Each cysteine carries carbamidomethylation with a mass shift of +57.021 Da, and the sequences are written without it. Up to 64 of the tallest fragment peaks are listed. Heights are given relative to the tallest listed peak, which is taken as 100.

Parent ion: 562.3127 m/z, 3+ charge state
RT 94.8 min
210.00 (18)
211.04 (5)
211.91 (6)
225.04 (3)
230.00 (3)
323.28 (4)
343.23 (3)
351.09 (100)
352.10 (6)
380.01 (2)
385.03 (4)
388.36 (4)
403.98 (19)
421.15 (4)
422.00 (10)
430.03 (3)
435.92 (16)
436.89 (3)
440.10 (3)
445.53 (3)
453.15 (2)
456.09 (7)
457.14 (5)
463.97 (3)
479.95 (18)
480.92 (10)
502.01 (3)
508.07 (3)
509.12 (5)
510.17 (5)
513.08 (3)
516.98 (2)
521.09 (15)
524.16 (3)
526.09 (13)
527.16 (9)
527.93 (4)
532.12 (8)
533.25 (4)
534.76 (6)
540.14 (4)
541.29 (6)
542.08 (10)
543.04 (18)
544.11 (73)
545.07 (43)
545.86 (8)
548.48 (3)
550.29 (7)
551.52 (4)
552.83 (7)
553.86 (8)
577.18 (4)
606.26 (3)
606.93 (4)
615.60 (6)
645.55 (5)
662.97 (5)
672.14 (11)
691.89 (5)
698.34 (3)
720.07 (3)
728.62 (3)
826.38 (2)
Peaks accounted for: {"y3": 403.98, "y4": 532.12, "y8^2": 479.95, "y12^2": 672.14, "b2": 230.00, "b4": 456.09, "b8": 826.38}
Suggested sequence: DNLIATVVDVLQTQR
Estimated confidence: almost certain
Other candidates: none close
Modified residues: none | Chemical formula: C72H125N21O25 | Calculated monoisotopic mass: 1683.9155 Da | Precursor mass error: +0.4 ppm | Cleavages seen: 7 of 14 | Order taken from the database: D1-N2, A5-V7, D9-L11, T13-R15

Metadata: The peptides come from proteins digested with trypsin. Note that fragmentation was by CID. Fragment tolerance: 0.5 m/z.